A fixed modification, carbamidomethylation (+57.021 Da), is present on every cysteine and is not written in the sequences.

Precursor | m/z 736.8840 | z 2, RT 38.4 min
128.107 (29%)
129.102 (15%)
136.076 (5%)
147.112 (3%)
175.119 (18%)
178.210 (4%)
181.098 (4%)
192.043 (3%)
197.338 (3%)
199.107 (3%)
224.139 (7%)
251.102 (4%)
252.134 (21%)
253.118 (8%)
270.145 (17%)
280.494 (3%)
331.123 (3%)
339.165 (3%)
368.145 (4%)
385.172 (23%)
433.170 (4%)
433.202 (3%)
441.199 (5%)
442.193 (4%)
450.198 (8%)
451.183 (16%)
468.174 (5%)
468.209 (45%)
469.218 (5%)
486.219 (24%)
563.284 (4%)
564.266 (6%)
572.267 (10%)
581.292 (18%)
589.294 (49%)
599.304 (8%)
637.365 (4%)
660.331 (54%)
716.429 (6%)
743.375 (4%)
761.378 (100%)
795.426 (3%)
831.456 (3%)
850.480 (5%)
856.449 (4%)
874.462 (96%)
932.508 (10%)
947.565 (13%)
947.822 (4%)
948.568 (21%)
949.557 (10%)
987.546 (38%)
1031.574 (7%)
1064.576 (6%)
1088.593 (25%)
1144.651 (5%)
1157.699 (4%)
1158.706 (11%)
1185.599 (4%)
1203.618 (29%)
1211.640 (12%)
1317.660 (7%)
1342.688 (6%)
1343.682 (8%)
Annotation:
| m/z | ion |
|---|---|
| 128.107 | a1 |
| 175.119 | y1 |
| 181.098 | internal PT-H2O |
| 199.107 | internal PT |
| 252.134 | b2-H2O |
| 253.118 | b2-NH3 |
| 270.145 | b2 |
| 331.123 | internal NDT |
| 368.145 | b3-NH3 |
| 385.172 | b3 |
| 468.209 | b4-H2O |
| 486.219 | b4 |
| 572.267 | y5-NH3 |
| 581.292 | b5-H2O |
| 589.294 | y5 |
| 599.304 | b5 |
| 660.331 | y6 |
| 743.375 | y7-H2O |
| 761.378 | y7 |
| 795.426 | b7-H2O |
| 856.449 | y8-H2O |
| 874.462 | y8 |
| 987.546 | y9 |
| 1088.593 | y10 |
| 1185.599 | y11-H2O |
| 1203.618 | y11 |
| 1317.660 | y12 |
ID: [Acetyl]-INDTLLTAPTSER
Match probability: 85%
Modified residues: acetylation on the N-terminus
Chemical formula: C62H105N17O24
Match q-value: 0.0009
Source protein: Branched-chain-amino-acid aminotransferase (Fjoh_4770, A5FAK5)
Species: Flavobacterium johnsoniae
Neutral mass: 1471.753 Da
Stretches of unproven order: P9-E12

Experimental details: The specimen is from Flavobacterium johnsoniae UW101. Recorded for this sample: strain: UW101; extract: SDS-PAGE gel bands, trypsin digest. Protease for the digest: trypsin. Acquisition instrument: Orbitrap Fusion Lumos.